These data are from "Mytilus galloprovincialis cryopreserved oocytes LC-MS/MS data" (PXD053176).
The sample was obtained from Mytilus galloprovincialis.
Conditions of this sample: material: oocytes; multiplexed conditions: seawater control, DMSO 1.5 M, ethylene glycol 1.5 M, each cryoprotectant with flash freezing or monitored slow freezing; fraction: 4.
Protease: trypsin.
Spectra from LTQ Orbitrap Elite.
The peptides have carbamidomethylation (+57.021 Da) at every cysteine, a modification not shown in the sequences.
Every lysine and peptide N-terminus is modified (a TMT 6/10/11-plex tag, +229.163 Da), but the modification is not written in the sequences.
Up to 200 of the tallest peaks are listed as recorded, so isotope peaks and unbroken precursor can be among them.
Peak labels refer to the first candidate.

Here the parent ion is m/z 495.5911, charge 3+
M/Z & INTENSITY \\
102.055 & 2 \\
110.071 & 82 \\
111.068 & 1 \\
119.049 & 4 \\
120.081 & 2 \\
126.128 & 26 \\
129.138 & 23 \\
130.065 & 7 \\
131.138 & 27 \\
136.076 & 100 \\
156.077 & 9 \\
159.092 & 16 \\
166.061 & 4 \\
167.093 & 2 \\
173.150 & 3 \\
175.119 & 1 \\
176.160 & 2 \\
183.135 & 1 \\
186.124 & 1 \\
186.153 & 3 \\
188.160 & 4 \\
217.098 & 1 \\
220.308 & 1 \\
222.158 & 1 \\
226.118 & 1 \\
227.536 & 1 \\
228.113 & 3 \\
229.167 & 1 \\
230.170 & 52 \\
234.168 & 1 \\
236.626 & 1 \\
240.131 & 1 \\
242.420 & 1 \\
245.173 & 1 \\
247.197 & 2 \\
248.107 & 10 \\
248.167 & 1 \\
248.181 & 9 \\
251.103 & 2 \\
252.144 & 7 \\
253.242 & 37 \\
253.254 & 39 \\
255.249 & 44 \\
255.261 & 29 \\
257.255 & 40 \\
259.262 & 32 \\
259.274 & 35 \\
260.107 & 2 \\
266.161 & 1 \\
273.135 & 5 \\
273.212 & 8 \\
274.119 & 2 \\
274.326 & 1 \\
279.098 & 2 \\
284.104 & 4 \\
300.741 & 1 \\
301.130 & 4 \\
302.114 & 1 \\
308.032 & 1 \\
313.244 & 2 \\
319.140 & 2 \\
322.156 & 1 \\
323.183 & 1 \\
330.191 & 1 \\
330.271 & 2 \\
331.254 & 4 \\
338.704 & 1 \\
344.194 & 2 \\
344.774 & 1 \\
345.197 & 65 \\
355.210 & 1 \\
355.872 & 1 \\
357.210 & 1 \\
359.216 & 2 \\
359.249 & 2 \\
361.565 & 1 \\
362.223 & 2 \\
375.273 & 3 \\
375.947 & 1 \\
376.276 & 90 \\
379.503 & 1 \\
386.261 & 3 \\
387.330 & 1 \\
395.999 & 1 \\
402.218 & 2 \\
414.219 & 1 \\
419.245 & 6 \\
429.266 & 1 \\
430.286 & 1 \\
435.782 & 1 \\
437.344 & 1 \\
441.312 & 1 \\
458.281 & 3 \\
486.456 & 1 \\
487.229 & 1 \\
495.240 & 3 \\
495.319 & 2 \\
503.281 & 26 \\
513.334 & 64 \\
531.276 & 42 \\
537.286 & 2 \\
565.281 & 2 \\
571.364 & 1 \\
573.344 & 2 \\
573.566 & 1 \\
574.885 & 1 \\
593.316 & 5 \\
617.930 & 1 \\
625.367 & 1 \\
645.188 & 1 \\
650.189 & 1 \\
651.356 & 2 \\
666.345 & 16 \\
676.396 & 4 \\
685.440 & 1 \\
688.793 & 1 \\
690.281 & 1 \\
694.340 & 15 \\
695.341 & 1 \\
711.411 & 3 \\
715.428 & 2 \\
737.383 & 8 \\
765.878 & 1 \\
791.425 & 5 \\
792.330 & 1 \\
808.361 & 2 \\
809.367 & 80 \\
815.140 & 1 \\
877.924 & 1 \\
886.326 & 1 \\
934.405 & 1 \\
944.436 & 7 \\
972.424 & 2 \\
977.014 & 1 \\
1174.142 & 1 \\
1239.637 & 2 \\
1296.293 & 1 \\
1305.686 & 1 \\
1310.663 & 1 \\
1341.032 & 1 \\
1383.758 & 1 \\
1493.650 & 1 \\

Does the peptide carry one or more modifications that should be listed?
The answer is no.

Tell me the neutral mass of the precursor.
1483.751 Da, i.e. (m/z − 1.00728) × 3.

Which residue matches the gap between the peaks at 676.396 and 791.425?
A residue mass of 115.027, that of aspartate (D), matches the observed gap of 115.029.

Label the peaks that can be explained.
y1 +K (376.276) | y2 +H (513.334) | y3 +Y (676.396) | y3(2+) (338.704) | y4 +D (791.425) | b1 +D (345.197) | b2 +W (531.276) | b3 +Y (694.340) | b4 +D (809.367) | b5 +Y (972.424) | y1-NH3 (359.249) | y3-NH3(2+) (330.191) | a2 (503.281) | a3 (666.345) | a5 (944.436) | internal YD-CO (251.103) | internal YH-CO (273.135) | internal YD (279.098) | internal YH (301.130) | immonium H (110.071) | immonium Y (136.076) | immonium W (159.092) | cleaved tag (230.170) | reporter ion (126.128) | reporter ion (129.138) | reporter ion (131.138) | b3 13C (695.341)

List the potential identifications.
DWYDYHK
Probability correct: 99%

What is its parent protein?
Uncharacterized protein (MGAL_10B007668, A0A8B6C449), residues 99 to 105; the same sequence is also encoded elsewhere (other genes: 1).